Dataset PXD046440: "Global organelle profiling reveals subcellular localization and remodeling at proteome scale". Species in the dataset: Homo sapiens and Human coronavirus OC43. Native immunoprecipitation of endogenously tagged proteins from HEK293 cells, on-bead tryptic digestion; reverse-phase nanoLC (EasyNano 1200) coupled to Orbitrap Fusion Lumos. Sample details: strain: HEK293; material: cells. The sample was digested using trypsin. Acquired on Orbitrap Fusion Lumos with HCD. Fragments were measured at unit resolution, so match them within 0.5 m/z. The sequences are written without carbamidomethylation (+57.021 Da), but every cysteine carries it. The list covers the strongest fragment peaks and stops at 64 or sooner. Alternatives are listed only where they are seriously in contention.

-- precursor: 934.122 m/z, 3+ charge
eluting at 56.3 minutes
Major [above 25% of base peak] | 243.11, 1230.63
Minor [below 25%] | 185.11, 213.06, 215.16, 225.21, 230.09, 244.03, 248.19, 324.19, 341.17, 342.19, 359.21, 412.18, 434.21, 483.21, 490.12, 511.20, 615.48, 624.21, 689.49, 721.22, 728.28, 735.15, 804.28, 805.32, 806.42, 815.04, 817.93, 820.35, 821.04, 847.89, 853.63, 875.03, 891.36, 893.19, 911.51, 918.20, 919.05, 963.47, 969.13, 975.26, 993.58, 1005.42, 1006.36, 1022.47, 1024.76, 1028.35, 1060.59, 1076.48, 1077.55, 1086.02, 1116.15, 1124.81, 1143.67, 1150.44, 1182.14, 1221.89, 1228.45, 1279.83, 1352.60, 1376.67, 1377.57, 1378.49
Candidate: ELVPDQAVISDSTFSLANSPGSESVTK, carrying a sodium ion in place of a proton (+21.982 Da) at an undetermined site 90%
Protein's organism: Homo sapiens | Neutral mass: 2799.344 Da
Peak labels: 215.16: a2; 230.09: y2-H2O; 243.11: b2; 248.19: y2; 324.19: b3-H2O; 434.21: y4; 804.28: y8; 875.03: y17++; 891.36: y9; 975.26: y19++; 1005.42: y10; 1006.36: y10 isotope; 1024.76: y20++; 1076.48: y11; 1077.55: y11 isotope